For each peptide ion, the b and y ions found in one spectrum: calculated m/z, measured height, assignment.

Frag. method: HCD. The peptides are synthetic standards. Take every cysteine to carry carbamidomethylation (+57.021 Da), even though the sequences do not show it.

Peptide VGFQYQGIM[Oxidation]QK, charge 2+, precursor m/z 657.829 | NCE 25
147.113 13 y1+
157.097 9 b2+
275.171 19 y2+
304.166 26 b3+
422.207 70 y3+
432.224 45 b4+
442.221 1 y7++
506.250 26 y8++
535.291 10 y4+
579.784 52 y9++
592.312 100 y5+
595.287 23 b5+
608.295 17 y10++
720.371 52 y6+
723.346 14 b6+
780.367 3 b7+
883.434 97 y7+
893.452 9 b8+
1011.493 25 y8+
1040.487 4 b9+
1158.561 4 y9+
1168.546 3 b10+
1215.583 12 y10+

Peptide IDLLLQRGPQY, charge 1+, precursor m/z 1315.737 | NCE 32
342.202 14 b3+
407.193 6 y3+
455.286 13 b4+
464.214 4 y4+
568.370 5 b5+
620.315 6 y5+
696.429 2 b6+
748.374 5 y6+
852.530 20 b7+
909.552 6 b8+
1087.626 100 y9+

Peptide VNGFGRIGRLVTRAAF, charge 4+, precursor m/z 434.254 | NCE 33
166.086 16 y1+
214.119 2 b2+
237.123 2 y2+
372.711 2 b7++
439.602 5 y12+++
488.625 3 y13+++
495.796 2 y9++
507.632 42 y14+++
545.646 100 y15+++
552.338 5 y10++
565.309 4 y5+
664.378 3 y6+
777.462 4 y7+

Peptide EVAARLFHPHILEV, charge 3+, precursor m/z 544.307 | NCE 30
118.086 64 y1+
229.118 100 b2+
247.129 11 y2+
300.155 8 b3+
462.756 8 b8++
579.812 72 b10++
636.354 58 b11++
692.896 79 b12++
701.901 46 y12++
707.409 10 y6+
757.417 70 b13++
787.446 9 b7+
924.505 36 b8+

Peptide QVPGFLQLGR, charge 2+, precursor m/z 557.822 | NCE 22
228.134 25 b2+
345.224 1 y3+
444.259 100 y8++
473.283 2 y4+
586.367 3 y5+
790.457 1 y7+
887.510 54 y8+

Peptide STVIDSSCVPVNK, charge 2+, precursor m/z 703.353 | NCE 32
147.113 4 y1+
189.087 15 b2+
261.156 21 y2+
288.155 18 b3+
360.224 3 y3+
401.239 3 b4+
457.277 100 y4+
516.266 2 b5+
556.345 7 y5+
603.298 1 b6+
716.376 6 y6+
803.408 8 y7+
890.440 16 y8+
1005.467 35 y9+
1118.551 21 y10+
1217.620 3 y11+